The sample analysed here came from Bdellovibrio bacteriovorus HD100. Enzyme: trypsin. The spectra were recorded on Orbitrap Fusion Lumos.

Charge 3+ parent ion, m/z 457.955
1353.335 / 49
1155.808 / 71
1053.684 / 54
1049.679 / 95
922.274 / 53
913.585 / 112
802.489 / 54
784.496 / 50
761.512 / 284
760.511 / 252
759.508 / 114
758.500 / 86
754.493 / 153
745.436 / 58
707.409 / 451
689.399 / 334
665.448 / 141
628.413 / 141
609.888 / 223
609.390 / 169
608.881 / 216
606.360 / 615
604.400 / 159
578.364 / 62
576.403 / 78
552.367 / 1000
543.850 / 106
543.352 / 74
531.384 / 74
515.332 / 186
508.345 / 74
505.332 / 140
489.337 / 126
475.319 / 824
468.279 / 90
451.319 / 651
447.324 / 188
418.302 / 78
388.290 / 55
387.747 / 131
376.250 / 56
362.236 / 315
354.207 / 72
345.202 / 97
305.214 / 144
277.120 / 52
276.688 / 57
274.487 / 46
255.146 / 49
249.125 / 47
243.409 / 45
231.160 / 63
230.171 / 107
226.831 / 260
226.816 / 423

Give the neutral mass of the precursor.
Neutral mass: 1370.843 Da; formula: (m/z − 1.00728) × 3.

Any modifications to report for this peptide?
Yes, the peptide is modified: a TMTpro tag on the N-terminus and a TMTpro tag on K7.

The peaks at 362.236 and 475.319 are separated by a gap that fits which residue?
They sit 113.083 apart, and that matches leucine or isoleucine (L/I) (residue mass 113.084).

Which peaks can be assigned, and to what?
451.32 (y1 +K(+304.21)), 552.37 (y2 +T), 276.69 (y2(2+)), 665.45 (y3 +I), 362.24 (b1 +(+304.21)-G), 475.32 (b2 +L), 606.36 (b3 +M), 707.41 (b4 +T), 689.40 (b4-18), 447.32 (a2), 578.36 (a3), 305.21 (cleaved tag)

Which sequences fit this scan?
  (+304.21)-GLMTITK(+304.21) [secure]

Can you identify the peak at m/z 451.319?
You are looking at y1 at m/z 451.319, which corresponds to the last residue (K), charge 1+.

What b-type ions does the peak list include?
b1, b2, b3 and b4.

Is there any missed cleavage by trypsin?
Count: 0.

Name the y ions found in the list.
y1, y2 and y3.